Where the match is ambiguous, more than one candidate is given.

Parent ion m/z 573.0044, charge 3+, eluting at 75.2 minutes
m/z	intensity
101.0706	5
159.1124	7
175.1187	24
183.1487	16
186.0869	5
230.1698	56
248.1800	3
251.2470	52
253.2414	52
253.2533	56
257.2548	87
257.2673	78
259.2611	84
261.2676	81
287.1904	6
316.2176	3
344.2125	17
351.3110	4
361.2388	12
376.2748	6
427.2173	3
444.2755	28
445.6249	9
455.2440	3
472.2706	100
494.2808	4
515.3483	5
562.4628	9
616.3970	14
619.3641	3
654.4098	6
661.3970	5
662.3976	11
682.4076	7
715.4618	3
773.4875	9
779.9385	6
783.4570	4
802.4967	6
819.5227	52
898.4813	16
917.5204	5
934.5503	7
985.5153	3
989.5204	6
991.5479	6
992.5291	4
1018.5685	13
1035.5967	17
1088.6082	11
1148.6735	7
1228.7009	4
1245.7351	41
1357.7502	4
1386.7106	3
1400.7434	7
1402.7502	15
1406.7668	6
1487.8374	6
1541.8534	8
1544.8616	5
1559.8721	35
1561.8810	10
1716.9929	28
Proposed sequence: (tmt)-GGQPITDSVTK(tmt)R (almost certain, 99%)
Modifications: a TMT 6/10/11-plex tag on the N-terminus and a TMT 6/10/11-plex tag on K11 | Theoretical neutral mass: 1715.9936 Da | Bond coverage: 9 of 11 | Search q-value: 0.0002 | Protein match: Vitellogenin domain-containing protein (MGAL_10B068583, A0A8B6DJL7) | Position in protein: 155-166 | Species: Mytilus galloprovincialis | Order not shown by the fragments: V9-K11
Fragment matches:
175.12  y_1
819.52  y_5
934.55  y_6
1035.60  y_7
1148.67  y_8
1245.74  y_9
287.19  b_1
344.21  b_2
472.27  b_3
682.41  b_5
783.46  b_6
898.48  b_7
985.52  b_8
515.35  y_2-NH3
616.40  y_3-NH3
715.46  y_4-NH3
802.50  y_5-NH3
917.52  y_6-NH3
1018.57  y_7-NH3
1228.70  y_9-NH3
455.24  b_3-NH3
316.22  a_2
444.28  a_3
654.41  a_5
1716.99  parent
427.22  internal PITD
101.07  immonium Q
230.17  intact tag

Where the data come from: Sample: Mytilus galloprovincialis. Recorded for this sample: material: oocytes; multiplexed conditions: seawater control, DMSO 1.5 M, ethylene glycol 1.5 M, each cryoprotectant with flash freezing or monitored slow freezing; fraction: 5. Proteolysis: trypsin. Mass spectrometer used: LTQ Orbitrap Elite.